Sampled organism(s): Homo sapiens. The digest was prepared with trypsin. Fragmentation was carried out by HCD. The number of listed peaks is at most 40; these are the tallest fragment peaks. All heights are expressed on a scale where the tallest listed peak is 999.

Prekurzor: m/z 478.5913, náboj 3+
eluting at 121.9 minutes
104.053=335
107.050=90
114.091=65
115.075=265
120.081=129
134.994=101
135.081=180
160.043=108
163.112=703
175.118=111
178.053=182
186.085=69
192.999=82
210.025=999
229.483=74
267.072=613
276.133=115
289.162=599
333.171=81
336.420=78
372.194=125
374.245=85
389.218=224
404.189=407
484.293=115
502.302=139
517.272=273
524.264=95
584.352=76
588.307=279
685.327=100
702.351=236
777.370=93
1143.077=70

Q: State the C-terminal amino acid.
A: Arginine, written R.

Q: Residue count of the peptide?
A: Residue count: 12.

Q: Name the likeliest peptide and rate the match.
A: QFILVMNALDNR, confident, 99%

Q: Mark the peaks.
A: {"M immonium": 104.053, "F immonium": 120.081, "y1": 175.118, "NA internal": 186.085, "b2": 276.133, "y2": 289.162, "b3-NH3": 372.194, "FIL internal": 374.245, "b3": 389.218, "y3": 404.189, "b4-H2O": 484.293, "b4": 502.302, "y4": 517.272, "y5": 588.307, "y6-NH3": 685.327, "y6": 702.351}